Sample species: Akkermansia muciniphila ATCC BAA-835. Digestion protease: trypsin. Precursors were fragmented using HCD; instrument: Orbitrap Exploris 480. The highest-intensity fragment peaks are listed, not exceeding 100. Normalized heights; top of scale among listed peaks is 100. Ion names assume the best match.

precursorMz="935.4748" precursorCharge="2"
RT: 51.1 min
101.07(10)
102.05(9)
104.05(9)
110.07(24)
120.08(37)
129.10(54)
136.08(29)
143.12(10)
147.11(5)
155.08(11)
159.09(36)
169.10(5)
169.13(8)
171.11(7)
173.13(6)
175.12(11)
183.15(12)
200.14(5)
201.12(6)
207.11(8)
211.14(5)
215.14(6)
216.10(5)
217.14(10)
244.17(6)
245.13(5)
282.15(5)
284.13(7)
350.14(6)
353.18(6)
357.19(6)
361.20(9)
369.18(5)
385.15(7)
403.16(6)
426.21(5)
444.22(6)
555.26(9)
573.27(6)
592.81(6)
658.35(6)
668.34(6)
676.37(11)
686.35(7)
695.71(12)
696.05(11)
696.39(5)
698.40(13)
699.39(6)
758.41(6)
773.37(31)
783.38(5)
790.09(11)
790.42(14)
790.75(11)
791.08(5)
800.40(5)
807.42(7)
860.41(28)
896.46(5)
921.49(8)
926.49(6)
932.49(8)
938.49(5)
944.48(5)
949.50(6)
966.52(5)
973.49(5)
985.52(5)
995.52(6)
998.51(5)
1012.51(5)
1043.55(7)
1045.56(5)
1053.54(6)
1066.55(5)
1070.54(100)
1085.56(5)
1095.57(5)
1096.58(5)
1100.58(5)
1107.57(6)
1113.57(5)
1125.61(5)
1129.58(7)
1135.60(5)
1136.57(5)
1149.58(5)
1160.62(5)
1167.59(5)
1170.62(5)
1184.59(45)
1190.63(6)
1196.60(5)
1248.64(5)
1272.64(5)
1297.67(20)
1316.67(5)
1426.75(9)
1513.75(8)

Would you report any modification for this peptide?
Modifications to report: none.

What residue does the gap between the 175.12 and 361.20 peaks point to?
Gap: 186.08 | Match: tryptophan (W) | Residue mass: 186.08

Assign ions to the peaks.
175.12 is y1+, 361.20 is y2+, 773.37 is y5+, 860.41 is y6+, 973.49 is y7+, 1070.54 is y8+, 1184.59 is y9+, 1297.67 is y10+, 1513.75 is y12+, 171.11 is b2+, 357.19 is b3+, 444.22 is b4+, 573.27 is b5+, 686.35 is b6+, 800.40 is b7+, 426.21 is b4-H2O+, 555.26 is b5-H2O+, 668.34 is b6-H2O+, 143.12 is a2+, 385.15 is WSE-H2O internal, 403.16 is WSE internal, 102.05 is immonium E, 159.09 is immonium W

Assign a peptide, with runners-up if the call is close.
* GIWSELNPISPWEWR, 0.90

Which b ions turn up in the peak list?
b2, b3, b4, b5, b6 and b7.

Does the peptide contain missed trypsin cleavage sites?
It has none.

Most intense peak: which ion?
m/z 1070.54 is y8+: the last 8 residues (PISPWEWR), charge 1+.

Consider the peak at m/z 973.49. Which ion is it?
m/z 973.49 is due to y7+, that is, the last 7 residues (ISPWEWR), charge 1+.